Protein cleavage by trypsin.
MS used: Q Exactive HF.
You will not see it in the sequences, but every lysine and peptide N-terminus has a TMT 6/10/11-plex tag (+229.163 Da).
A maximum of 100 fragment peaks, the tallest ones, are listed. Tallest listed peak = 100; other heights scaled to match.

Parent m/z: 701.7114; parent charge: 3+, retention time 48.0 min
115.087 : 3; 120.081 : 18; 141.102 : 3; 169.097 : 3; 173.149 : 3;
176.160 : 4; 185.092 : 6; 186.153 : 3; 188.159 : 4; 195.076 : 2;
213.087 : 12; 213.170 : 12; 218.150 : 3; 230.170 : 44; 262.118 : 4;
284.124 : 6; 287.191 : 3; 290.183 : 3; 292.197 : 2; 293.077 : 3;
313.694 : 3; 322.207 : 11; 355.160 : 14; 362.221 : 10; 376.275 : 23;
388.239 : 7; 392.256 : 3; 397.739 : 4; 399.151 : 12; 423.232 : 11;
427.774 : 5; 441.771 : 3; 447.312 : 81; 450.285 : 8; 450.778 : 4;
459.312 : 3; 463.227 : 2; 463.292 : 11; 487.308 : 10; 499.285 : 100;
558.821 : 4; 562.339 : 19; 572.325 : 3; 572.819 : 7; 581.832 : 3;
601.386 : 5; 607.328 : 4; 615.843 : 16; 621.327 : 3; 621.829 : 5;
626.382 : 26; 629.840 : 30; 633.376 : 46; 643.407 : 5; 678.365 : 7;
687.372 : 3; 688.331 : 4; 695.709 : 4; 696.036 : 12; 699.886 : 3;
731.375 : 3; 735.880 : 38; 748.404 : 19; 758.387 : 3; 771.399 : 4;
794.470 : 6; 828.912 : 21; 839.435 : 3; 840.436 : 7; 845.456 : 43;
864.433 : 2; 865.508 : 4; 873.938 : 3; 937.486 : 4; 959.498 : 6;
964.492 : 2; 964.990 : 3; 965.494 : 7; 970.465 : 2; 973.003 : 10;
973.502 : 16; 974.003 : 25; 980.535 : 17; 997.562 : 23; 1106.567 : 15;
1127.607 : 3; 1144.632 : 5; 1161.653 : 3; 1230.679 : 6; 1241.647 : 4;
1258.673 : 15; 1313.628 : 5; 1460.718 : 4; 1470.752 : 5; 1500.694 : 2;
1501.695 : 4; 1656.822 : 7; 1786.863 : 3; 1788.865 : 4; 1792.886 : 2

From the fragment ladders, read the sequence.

Precursor neutral mass is 2102.112 Da (m/z 701.7114, charge state 3+).

Start at 19.018 (water plus a proton) and follow the y series from the C-terminus:
y1 376.275: +357.257 = K(+229.16)
y2 447.312: +71.037 = A
y3 562.339: +115.027 = D
y4 633.376: +71.037 = A
y5 748.404: +115.028 = D
y6 845.456: +97.052 = P
y7 959.498: +114.042 = N
y8 1106.567: +147.069 = F
y 1460.718: +354.151 = an unresolved gap
Delta mass, final y ion to intact peptide (MH+): 642.40 = an unresolved gap

The b ions, taken from the N-terminus, build up from a proton (1.007):
b1 287.191: +286.184 = G with the terminal +229.16
b2 388.239: +101.048 = T
b3 487.308: +99.069 = V
b4 643.407: +156.099 = R
b 997.562: +354.155 = an unresolved gap
b 1144.632: +147.070 = F
b 1258.673: +114.041 = N
b 1470.752: +212.079 = a gap (could be D + P, in either order)
b 1656.822: +186.070 = a gap (could be W, or A + D, or E + G, in either order)
Taking water and the last b ion from MH+ leaves 428.29 = a gap (could be A + K(+229.16), in either order)

Combined: GTVR[354.155]FNPDADAK. These steps give only the mass of each gap.

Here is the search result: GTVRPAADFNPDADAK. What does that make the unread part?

PAAD weighs 354.154, for the gap of 354.155.
Total: 2102.116 Da calculated, 2102.112 Da from the precursor.

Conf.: 99%
Identified fragments: imm. F (120.081), int. PA-CO (141.102), int. PA (169.097), int. PD-CO (185.092), int. PD (213.087), whole tag (230.170), int. FN (262.118), int. PDA (284.124), b_1 (287.191), b_4-NH3²⁺ (313.694), b_4²⁺ (322.207), int. PAAD (355.160), b_5-NH3²⁺ (362.221), y_1 (376.275), b_2 (388.239), b_6-NH3²⁺ (397.739), int. PDAD (399.151), y_6²⁺ (423.232), b_7²⁺ (441.771), y_2 (447.312), a_3 (459.312), b_3 (487.308), b_8²⁺ (499.285), y_3 (562.339), b_9²⁺ (572.819), b_10-NH3²⁺ (621.327), b_4-NH3 (626.382), b_10²⁺ (629.840), y_4 (633.376), b_4 (643.407), b_11²⁺ (678.365), parent-H2O³⁺ (695.709), parent-NH3³⁺ (696.036), y_5-NH3 (731.375), b_12²⁺ (735.880), y_5 (748.404), b_13²⁺ (771.399), b_6-NH3 (794.470), b_14²⁺ (828.912), y_6 (845.456), b_15²⁺ (864.433), b_7-NH3 (865.508), y_7 (959.498), b_8-NH3 (980.535), b_8 (997.562), y_8 (1106.567), b_9-NH3 (1127.607), b_9 (1144.632), a_10 (1230.679), b_10-NH3 (1241.647), b_10 (1258.673), y_12 (1460.718), b_12 (1470.752), b_14 (1656.822)